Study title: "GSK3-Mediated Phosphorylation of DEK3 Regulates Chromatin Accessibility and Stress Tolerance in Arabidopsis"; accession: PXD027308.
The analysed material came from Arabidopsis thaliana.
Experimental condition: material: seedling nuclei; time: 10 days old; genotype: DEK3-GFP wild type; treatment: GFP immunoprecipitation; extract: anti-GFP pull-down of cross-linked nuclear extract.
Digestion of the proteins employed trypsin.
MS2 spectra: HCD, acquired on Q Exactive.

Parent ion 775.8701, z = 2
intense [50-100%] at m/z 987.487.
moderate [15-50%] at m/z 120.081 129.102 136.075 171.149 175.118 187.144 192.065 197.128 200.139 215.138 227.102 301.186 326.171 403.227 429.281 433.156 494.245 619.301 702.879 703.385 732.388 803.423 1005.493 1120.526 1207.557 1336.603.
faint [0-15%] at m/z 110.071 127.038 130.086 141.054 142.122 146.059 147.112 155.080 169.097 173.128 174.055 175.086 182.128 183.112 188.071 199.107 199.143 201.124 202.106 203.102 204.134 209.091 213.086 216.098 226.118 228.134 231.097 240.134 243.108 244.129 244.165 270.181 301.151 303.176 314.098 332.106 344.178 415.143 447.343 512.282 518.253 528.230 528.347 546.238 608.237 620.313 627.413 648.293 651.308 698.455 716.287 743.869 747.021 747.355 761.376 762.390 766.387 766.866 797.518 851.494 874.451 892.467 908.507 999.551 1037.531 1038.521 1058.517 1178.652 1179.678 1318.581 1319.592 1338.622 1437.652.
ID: ITESDW[Oxidation]ALTDVER
Confidence: 90%
Next best: none
Mods: oxidation on W6
Share of listed intensity explained: 47%
Bonds covered: 11 of 12
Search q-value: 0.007
Labelled peaks:
y8-18: 987.487
a2: 187.144
b2-18: 197.128
y7: 803.423
y8-18^2+: 494.245
y6: 732.388
y10: 1207.557
y5: 619.301
y11: 1336.603
b2: 215.138
b3-18: 326.171
y1: 175.118
y8: 1005.493
y3: 403.227
y9: 1120.526
int(TESD): 433.156
int(TE): 231.097
y4: 518.253
int(ESD-18): 314.098
b5: 546.238
y12: 1437.652
y11-17: 1319.592
int(TE-28): 203.102
int(TE-18): 213.086
b3: 344.178
y11-18: 1318.581
p-18^2+: 766.866
b5-18: 528.230
int(ESD): 332.106